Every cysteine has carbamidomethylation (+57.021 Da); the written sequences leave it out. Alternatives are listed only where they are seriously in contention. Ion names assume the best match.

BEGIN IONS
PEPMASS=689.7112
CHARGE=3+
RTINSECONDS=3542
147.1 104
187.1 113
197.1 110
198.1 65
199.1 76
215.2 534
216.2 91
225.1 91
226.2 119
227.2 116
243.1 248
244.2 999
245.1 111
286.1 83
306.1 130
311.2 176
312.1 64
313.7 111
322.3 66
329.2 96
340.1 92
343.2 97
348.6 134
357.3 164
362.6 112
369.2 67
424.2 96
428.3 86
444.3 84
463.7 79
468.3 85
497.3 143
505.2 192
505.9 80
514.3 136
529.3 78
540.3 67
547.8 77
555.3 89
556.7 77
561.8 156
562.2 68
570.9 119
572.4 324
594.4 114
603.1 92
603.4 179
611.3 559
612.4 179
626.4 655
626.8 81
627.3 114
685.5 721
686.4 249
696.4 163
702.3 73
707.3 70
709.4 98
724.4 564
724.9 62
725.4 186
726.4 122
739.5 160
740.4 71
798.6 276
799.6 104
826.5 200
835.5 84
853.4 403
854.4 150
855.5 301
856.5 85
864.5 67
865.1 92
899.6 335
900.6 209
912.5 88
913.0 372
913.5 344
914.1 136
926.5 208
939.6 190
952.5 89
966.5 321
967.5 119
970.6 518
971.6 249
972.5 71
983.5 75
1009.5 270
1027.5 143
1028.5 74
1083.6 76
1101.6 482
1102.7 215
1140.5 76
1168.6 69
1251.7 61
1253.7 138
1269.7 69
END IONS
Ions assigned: y1 +K = 147.1, y2 +P = 244.2, y3 +I = 357.3, y4 +S = 444.3, y5 +Q = 572.4, y6 +L = 685.5, y7 +I = 798.6, y8 +T = 899.6, y9 +A = 970.6, y10 +M = 1101.6, y16^2+ = 864.5, b2 +EL = 243.1, b3 +P = 340.1, b6 +PSS = 611.3, b8 +QN = 853.4, b9 +I = 966.5, b11 +MA = 1168.6, b12 +T = 1269.7, b17^2+ = 912.5, y5-NH3 = 555.3, y10-H2O = 1083.6, b3-H2O = 322.3, b10-H2O^2+ = 540.3, b12-H2O = 1251.7, b12-H2O^2+ = 626.4, a2 = 215.2, y2-H2O or b2-NH3 = 226.2, b7 or b14-H2O^2+ = 739.5, y16-H2O^2+ or b16^2+ = 855.5, b6 isotope = 612.4, y6 isotope = 686.4, y7 isotope = 799.6, b8 isotope = 854.4, y8 isotope = 900.6, b9 isotope = 967.5, y9 isotope = 971.6, y10 isotope = 1102.7
Proposed sequence: ELPPSSQNIMATILQSIPK
How sure: 99%
Modifications: none
Calculated mass: 2066.1082 Da
Intensity explained: 55%
Bonds covered: 14 of 18
Protein match: Transcription termination factor FttA (fttA, A9A2U6)
Position in protein: 9-27
Taxon: Nitrosopumilus maritimus
Neutral mass: 2066.112 Da
Order taken from the database: E1-L2, P4-S6, Q7-N8

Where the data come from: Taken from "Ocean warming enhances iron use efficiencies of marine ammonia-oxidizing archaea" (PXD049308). The sample was sourced from Nitrosopumilus maritimus SCM1. Cleaved with trypsin. MS/MS acquired on Orbitrap Fusion. Expect fragment mass errors of up to 0.5 m/z.